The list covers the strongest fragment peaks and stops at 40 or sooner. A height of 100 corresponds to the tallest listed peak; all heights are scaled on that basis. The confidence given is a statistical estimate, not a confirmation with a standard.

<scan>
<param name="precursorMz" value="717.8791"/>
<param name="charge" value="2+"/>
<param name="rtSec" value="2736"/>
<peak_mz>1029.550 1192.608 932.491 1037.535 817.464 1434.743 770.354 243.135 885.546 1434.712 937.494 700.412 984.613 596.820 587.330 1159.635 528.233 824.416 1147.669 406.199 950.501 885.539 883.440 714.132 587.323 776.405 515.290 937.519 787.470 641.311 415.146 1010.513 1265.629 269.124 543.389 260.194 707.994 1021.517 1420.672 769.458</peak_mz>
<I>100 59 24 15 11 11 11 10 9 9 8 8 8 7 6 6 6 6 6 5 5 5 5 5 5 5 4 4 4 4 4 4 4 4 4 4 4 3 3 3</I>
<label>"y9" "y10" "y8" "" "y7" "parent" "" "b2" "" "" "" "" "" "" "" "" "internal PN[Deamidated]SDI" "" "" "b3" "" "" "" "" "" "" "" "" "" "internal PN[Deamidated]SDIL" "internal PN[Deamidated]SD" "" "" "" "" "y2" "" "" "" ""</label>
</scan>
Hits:
1. IEYPN[Deamidated]SDILEIK: 0.70

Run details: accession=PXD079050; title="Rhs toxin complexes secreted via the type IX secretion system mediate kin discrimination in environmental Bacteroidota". The sample under study is from Chryseobacterium nematophagum. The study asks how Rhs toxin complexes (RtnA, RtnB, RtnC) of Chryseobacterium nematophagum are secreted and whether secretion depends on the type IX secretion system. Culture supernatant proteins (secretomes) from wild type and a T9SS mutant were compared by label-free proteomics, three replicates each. Recorded for this sample: material: culture supernatant (secreted proteins); genotype: wild type; time: overnight culture; extract: TCA precipitation. Protease for the digest: trypsin. MS instrument: timsTOF HT.